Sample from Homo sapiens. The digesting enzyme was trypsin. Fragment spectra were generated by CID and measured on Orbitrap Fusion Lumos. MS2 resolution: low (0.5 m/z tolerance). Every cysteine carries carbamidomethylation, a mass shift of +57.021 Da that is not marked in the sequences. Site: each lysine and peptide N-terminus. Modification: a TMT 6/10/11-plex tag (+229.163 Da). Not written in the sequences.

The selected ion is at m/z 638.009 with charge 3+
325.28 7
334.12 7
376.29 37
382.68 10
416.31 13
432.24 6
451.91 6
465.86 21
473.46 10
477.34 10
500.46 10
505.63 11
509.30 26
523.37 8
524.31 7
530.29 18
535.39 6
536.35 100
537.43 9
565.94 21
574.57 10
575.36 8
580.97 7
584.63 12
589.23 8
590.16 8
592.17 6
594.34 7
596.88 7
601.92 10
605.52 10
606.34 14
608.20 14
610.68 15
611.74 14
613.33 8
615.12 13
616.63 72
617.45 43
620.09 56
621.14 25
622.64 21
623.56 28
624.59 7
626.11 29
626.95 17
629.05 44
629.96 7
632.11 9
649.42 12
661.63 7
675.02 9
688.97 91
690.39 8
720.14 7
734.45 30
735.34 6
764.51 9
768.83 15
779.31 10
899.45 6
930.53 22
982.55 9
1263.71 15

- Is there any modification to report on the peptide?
  No, none to report.

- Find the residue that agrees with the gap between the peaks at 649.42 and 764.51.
  The peaks are 115.09 apart, matching aspartate (D) with residue mass 115.03.

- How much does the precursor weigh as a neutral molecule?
  That works out to 1911.005 Da: (m/z − 1.00728) × 3.

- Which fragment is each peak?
  325.28 y3^2 | 376.29 y1 | 465.86 b6^2 | 500.46 b7-18^2 | 509.30 b7^2 | 536.35 y2 | 537.43 y2+i | 565.94 b8-18^2 | 580.97 y8-18^2 | 623.56 b9-18^2 | 649.42 y3 | 688.97 b10^2 | 734.45 b4 | 735.34 b4+i | 764.51 y4 | 768.83 b11^2 | 930.53 b6 | 982.55 y6 | 1263.71 b9

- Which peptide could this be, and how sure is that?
  #1 YNINPVSMDICK - 0.99

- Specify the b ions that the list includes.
  b4, b6, b7, b9, b10 and b11.

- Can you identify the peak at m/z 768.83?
  What appears at m/z 768.83 is b11^2, namely the first 11 residues (YNINPVSMDIC), charge 2+.